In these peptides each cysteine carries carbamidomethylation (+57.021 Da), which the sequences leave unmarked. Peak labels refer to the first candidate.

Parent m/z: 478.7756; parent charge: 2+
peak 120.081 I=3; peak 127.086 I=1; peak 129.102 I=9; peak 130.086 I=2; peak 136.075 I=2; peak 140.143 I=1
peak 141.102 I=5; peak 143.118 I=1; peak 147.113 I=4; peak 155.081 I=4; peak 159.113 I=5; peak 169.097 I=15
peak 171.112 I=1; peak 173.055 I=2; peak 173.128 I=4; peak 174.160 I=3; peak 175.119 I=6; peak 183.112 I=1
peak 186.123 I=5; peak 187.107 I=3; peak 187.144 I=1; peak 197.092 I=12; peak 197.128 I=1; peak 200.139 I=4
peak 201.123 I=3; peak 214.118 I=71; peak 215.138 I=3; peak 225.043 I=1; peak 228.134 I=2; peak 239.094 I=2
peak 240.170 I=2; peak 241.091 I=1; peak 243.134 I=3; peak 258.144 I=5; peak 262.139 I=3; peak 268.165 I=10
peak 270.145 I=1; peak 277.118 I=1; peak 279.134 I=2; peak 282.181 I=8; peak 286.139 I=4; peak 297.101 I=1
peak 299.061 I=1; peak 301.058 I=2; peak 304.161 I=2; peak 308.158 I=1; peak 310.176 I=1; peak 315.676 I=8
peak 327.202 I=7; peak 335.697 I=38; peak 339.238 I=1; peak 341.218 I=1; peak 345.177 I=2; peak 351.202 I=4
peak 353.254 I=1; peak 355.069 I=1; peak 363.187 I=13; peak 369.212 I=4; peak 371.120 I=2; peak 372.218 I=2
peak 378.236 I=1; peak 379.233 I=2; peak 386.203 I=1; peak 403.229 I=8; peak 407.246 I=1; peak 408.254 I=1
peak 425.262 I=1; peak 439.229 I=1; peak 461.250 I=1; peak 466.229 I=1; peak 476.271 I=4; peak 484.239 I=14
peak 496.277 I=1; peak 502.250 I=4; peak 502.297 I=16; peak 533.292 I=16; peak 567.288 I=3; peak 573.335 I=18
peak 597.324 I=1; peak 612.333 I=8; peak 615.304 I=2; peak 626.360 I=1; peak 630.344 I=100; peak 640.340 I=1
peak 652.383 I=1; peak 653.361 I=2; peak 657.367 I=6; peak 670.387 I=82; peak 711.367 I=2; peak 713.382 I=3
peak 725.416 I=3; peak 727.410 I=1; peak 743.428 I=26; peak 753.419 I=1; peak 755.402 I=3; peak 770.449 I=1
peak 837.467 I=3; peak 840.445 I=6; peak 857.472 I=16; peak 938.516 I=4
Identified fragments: 127.086 internal-PG-CO, 129.102 y1-H2O, 130.086 y1-NH3, 143.118 internal-GI-CO, 147.113 y1, 155.081 internal-PG, 171.112 internal-GI, 186.123 a2, 187.144 internal-IT-CO, 197.092 b2-NH3, 197.128 internal-IT-H2O, 200.139 internal-NL-CO, 214.118 b2, 215.138 internal-IT, 228.134 internal-NL, 258.144 y5-H2O^2, 262.139 y2, 268.165 internal-LPG, 310.176 b3-NH3, 315.676 y6^2, 327.202 b3, 345.177 y3-H2O, 363.187 y3, 369.212 internal-PGIT, 372.218 y7^2, 476.271 y4, 484.239 internal-PGITD, 533.292 y5, 612.333 y6-H2O, 630.344 y6, 725.416 y7-H2O, 743.428 y7, 840.445 y8-NH3, 857.472 y8
ID: VNLPGITDK
Conf.: 99%
PTMs: none | Formula: C42H73N11O14 | Theoretical neutral mass: 955.5338 Da | Matched intensity: 55% | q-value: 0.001 | Precursor neutral mass: 955.537 Da

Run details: Proteolysis: trypsin. The instrument was Q Exactive.